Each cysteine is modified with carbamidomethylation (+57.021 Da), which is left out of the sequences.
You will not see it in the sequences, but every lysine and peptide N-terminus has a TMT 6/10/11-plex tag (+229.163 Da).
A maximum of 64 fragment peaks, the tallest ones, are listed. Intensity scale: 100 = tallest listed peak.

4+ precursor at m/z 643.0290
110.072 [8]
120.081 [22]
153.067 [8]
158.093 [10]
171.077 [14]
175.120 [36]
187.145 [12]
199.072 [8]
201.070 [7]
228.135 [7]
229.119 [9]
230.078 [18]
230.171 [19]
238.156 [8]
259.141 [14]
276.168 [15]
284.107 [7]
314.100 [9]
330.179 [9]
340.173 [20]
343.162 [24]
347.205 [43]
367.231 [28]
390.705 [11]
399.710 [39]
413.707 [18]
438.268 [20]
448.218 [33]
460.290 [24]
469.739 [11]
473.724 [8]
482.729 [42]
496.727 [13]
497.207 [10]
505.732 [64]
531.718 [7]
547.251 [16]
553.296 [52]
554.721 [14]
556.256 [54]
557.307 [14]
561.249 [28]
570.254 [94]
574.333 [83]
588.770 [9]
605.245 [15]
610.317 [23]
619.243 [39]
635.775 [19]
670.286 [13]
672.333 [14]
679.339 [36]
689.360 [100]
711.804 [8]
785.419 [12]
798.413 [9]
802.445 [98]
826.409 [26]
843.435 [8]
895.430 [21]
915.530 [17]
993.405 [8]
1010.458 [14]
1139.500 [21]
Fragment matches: 175.120 y1 | 276.168 y2 | 347.205 y3 | 460.290 y4 | 574.333 y5 | 689.360 y6 | 802.445 y7 | 915.530 y8 | 367.231 b1 | 438.268 b2 | 553.296 b3 | 610.317 b4 | 158.093 y1-NH3 | 259.141 y2-NH3 | 330.179 y3-NH3 | 557.307 y5-NH3 | 672.333 y6-NH3 | 785.419 y7-NH3 | 679.339 b5-H3PO4 | 340.173 b5-H3PO4++ | 826.409 b6-H3PO4 | 413.707 b6-H3PO4++ | 993.405 b7-H3PO4 | 497.207 b7-H3PO4++ | 554.721 b8-H3PO4++ | 619.243 b9-H3PO4++ | 228.135 int(NL) | 229.119 int(LD) | 230.078 int(DN) | 343.162 int(LDN) | 110.072 immonium H | 120.081 immonium F | 230.171 whole tag
Peptide: HADGS(+79.97)FS(+79.97)DEMSTILDNLATR
Chance of being right: 98%

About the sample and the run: The sample is from Mus musculus. Sample conditions: strain: C57BL/6J; material: pancreatic islets.